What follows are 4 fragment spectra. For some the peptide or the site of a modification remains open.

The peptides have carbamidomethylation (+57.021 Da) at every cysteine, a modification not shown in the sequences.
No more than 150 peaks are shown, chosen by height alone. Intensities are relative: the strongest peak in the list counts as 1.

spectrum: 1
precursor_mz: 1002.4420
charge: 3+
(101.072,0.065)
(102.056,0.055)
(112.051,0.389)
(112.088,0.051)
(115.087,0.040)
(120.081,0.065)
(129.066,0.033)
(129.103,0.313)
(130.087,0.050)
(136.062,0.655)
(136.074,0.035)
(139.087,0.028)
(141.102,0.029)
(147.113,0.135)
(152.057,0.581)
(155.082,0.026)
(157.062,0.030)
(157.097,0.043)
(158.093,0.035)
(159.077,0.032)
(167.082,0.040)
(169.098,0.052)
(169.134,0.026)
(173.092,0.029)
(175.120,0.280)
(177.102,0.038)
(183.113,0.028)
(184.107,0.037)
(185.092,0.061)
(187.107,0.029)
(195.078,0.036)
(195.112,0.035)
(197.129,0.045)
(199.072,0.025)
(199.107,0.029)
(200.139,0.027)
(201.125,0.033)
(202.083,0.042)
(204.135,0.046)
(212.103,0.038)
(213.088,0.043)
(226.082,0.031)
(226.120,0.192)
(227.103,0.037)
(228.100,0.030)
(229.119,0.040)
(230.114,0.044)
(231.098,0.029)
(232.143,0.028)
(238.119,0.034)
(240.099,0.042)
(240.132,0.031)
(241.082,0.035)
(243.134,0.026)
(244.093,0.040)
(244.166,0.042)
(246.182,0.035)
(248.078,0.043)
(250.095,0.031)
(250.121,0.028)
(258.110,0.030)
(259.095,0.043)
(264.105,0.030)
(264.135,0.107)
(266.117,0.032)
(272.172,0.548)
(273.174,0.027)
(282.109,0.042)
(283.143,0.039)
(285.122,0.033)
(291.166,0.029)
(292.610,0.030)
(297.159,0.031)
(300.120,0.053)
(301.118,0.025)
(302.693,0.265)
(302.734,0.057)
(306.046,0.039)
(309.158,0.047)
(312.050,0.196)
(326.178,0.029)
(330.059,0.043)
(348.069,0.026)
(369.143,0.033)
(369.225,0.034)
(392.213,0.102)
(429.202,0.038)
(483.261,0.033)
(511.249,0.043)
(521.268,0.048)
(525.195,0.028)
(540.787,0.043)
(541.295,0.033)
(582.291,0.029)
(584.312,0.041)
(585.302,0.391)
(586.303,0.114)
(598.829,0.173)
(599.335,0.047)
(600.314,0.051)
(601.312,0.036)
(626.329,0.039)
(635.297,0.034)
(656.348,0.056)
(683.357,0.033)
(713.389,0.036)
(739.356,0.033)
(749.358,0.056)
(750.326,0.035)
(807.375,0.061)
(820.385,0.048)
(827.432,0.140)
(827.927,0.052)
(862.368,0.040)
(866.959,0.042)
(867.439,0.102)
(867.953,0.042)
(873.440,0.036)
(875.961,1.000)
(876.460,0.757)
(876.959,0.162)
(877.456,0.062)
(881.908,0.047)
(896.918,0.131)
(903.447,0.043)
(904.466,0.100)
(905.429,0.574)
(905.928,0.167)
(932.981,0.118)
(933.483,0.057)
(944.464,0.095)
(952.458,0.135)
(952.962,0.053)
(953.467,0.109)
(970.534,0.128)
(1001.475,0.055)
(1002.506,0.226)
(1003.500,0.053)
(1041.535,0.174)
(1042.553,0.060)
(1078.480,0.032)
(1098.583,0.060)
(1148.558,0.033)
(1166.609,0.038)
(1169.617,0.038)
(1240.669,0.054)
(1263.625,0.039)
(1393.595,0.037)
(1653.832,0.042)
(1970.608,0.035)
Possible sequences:
1) S[+79.9663]SSTES[+79.9663]STTINPPSTGAAAQGSLKPSEPR	less likely, 15%
2) S[+79.9663]SSTESS[+79.9663]TTINPPSTGAAAQGSLKPSEPR	less likely, 15%
3) S[+79.9663]SSTESSTT[+79.9663]INPPSTGAAAQGSLKPSEPR	less likely, 10%
4) S[+79.9663]SSTESST[+79.9663]TINPPSTGAAAQGSLKPSEPR	less likely, 10%
Too few site-determining ions to place the modification firmly.
Fragment matches (top candidate):
101.072  immonium Q
102.056  immonium E
112.088  immonium R-17
157.062  b2-98
158.093  y1-17
175.120  y1
212.103  int. TGA-18
230.114  int. TGA
244.093  b3-98
272.172  y2
273.174  y2 13C
309.158  int. NPP
511.249  int. PPSTGA
540.787  y10-18^2
585.302  y5
586.303  y5 13C
656.348  y13^2
713.389  y6
827.432  y17^2
827.927  y17^2 13C
866.959  y18-18^2
867.439  y18-17^2
875.961  y18^2
876.460  y18^2 13C
876.959  y18^2 13C2
877.456  y18^2 13C3
932.981  y19^2
933.483  y19^2 13C
970.534  y9
1098.583  y10
1169.617  y11
1240.669  y12
1653.832  y17

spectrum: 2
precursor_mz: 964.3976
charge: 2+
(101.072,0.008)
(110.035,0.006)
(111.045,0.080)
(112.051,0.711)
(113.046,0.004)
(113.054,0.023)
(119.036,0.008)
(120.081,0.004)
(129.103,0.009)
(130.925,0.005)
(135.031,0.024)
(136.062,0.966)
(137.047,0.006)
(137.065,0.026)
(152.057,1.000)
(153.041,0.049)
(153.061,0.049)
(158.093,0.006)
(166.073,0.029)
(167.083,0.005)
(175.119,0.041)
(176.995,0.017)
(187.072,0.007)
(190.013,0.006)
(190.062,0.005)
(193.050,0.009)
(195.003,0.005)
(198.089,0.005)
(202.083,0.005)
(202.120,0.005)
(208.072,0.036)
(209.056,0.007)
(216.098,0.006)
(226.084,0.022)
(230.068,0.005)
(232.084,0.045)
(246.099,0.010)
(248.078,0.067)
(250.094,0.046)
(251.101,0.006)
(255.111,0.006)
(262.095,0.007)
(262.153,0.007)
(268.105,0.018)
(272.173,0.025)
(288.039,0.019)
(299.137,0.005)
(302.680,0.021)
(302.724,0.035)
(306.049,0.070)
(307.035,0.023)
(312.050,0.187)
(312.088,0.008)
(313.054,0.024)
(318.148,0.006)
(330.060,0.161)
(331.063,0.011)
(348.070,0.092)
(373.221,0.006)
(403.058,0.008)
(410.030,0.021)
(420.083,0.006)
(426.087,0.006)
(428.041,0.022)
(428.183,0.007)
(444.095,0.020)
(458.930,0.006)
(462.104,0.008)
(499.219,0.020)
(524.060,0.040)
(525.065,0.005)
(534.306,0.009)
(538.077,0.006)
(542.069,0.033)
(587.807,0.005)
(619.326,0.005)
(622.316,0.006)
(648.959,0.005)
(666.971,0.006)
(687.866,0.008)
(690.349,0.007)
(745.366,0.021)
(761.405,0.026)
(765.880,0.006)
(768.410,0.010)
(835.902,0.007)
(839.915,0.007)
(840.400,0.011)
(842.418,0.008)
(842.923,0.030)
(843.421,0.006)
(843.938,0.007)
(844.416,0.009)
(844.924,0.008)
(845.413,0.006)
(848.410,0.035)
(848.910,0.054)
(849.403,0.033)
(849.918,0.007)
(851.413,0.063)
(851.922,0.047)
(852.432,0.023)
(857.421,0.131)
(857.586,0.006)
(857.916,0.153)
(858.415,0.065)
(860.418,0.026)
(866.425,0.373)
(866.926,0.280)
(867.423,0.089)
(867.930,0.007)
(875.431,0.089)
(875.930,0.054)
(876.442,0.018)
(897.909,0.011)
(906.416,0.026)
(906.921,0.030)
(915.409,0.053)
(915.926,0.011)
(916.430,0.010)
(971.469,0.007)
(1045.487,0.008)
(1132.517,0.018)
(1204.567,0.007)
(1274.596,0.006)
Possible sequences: unassigned

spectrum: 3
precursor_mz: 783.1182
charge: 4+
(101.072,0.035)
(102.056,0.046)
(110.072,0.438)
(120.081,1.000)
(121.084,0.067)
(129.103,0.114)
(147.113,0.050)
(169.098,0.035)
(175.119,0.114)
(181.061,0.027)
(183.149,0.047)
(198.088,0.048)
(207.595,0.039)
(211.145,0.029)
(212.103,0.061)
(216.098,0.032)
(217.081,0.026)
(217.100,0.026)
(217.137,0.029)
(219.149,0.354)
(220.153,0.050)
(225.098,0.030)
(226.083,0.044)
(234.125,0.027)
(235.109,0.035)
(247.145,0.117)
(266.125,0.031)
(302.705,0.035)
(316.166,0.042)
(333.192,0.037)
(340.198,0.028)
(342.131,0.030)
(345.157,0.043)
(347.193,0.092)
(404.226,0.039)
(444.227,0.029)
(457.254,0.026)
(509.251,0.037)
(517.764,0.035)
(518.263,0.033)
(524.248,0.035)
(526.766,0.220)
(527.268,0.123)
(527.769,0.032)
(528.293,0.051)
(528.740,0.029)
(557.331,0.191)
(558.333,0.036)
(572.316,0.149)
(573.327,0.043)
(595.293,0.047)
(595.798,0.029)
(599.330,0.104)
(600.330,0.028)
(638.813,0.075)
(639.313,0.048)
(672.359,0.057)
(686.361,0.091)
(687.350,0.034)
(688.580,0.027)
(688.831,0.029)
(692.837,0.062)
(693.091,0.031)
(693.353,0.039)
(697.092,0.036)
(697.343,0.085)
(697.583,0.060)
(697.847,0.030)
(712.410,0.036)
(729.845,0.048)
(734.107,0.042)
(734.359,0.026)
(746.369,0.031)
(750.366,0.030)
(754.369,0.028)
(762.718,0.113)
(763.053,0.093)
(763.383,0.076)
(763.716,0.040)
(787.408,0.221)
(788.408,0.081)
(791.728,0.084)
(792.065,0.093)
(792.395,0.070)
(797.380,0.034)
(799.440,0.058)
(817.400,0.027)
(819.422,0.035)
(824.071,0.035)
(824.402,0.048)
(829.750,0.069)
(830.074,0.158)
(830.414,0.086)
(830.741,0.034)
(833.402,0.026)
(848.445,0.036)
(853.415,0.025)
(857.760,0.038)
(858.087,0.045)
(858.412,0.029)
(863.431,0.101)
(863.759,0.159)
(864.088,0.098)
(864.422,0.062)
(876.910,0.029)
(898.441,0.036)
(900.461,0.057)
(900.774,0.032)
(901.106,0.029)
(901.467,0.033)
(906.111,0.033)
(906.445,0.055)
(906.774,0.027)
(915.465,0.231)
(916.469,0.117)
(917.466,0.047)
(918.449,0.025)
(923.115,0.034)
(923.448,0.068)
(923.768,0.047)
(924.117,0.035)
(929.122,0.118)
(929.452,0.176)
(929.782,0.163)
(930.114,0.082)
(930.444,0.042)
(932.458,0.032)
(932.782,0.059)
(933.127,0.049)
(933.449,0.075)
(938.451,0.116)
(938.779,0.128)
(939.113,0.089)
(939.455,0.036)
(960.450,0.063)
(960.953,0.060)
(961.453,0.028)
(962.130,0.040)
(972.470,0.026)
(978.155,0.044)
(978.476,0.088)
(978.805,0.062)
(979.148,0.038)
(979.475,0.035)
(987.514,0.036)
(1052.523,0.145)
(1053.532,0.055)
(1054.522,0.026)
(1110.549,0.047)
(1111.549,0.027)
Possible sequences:
1) VFSQTNS[+79.9663]PLRPASASTESHHQTNPASAAR	about even, 50%
2) VFS[+79.9663]QTNSPLRPASASTESHHQTNPASAAR	less likely, 30%
3) VFSQT[+79.9663]NSPLRPASASTESHHQTNPASAAR	less likely, 5%
Too few site-determining ions to place the modification firmly.
Protein's organism: Neurospora crassa
Fragment matches (top candidate):
101.072  immonium Q
102.056  immonium E
110.072  immonium H
120.081  immonium F
121.084  immonium F 13C
169.098  int. PA
175.119  y1
183.149  int. PL-28
198.088  int. SQ-18
211.145  int. PL
212.103  int. NP
216.098  int. SQ
217.081  int. ES
219.149  a2
220.153  a2 13C
225.098  int. SH
235.109  int. FS
247.145  b2
266.125  int. HQ
316.166  b3-18
404.226  y4
444.227  b4-18
457.254  y5-18
517.764  y10-18^2
518.263  y10-18^2 13C
526.766  y10^2
527.268  y10^2 13C
527.769  y10^2 13C2
572.316  y6
595.293  y11^2
595.798  y11^2 13C
638.813  y12^2
639.313  y12^2 13C
686.361  y7
762.718  y22^3
763.053  y22^3 13C
763.383  y22^3 13C2
763.716  y22^3 13C3
787.408  y8
788.408  y8 13C
797.380  y15^2
898.441  y9-17
915.465  y9
916.469  y9 13C
917.466  y9 13C2
960.450  y19^2
960.953  y19^2 13C
961.453  y19^2 13C2
1052.523  y10
1053.532  y10 13C

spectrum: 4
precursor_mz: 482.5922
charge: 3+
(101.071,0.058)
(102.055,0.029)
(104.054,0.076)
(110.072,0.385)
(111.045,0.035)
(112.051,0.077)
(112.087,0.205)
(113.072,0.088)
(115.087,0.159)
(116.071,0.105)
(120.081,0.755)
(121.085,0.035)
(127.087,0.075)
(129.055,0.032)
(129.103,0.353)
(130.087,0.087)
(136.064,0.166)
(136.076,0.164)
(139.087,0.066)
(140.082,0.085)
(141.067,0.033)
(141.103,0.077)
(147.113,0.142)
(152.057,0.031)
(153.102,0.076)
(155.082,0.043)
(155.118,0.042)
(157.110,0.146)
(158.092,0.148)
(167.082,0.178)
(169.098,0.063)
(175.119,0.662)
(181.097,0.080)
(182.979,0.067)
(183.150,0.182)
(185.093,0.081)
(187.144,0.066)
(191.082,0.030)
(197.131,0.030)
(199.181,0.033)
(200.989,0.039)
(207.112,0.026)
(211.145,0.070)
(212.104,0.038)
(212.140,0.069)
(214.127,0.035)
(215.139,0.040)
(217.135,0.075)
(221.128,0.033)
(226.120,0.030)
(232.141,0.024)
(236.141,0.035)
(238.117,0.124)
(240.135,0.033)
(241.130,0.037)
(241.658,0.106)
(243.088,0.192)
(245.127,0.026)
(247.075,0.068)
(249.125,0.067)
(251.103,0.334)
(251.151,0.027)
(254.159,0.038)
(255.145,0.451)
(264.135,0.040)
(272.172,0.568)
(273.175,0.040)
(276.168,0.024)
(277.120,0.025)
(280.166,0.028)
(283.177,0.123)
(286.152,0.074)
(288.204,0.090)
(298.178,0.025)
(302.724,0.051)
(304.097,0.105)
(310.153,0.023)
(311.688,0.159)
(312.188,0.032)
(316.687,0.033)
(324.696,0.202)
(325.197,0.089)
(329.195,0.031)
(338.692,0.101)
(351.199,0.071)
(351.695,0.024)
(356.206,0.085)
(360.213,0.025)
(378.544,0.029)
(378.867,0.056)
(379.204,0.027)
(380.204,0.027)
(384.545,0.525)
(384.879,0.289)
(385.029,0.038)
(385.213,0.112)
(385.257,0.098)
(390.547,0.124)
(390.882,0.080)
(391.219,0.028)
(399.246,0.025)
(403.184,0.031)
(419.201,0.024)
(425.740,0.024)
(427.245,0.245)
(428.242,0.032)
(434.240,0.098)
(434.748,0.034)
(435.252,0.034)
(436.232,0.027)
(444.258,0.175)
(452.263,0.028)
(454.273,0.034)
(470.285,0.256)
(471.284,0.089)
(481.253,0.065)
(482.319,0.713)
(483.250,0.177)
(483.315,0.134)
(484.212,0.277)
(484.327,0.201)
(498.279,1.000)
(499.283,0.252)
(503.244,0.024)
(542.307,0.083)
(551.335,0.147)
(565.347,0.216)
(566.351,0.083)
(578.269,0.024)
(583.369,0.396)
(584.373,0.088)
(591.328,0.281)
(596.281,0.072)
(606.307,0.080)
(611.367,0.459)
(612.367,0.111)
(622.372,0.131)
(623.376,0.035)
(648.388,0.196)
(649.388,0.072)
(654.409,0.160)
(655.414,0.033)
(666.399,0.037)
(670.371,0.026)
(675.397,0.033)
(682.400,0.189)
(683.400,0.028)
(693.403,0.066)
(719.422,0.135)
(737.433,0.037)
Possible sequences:
1) RQAAAIATT[+79.9663]PIPR	almost certain, 98%
Monoisotopic mass: 1444.7552 Da
Protein's organism: Neurospora crassa
Fragment matches:
101.071  immonium Q
112.087  immonium R-17
157.110  y1-18
158.092  y1-17
175.119  y1
214.127  b4^2
241.130  b5-17^2
241.658  y4^2
255.145  y2-17
272.172  y2
273.175  y2 13C
283.177  y5-98^2
356.206  b3
385.257  y3
399.246  a4
427.245  b4
470.285  a5
471.284  a5 13C
498.279  b5
499.283  b5 13C
565.347  y5-98
566.351  y5-98 13C
583.369  a6
584.373  a6 13C
611.367  b6
612.367  b6 13C
654.409  a7
655.414  a7 13C
666.399  y6-98
682.400  b7
683.400  b7 13C
737.433  y7-98

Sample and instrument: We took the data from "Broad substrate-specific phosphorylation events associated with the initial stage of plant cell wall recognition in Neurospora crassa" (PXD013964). This sample is of Neurospora crassa origin. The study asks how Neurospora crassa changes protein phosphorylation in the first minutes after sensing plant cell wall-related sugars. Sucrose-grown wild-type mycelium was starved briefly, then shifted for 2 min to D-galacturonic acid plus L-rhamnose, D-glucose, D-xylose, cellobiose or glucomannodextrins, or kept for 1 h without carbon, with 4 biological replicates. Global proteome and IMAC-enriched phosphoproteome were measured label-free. Proteolysis was carried out with trypsin. Analysis was carried out on Q Exactive.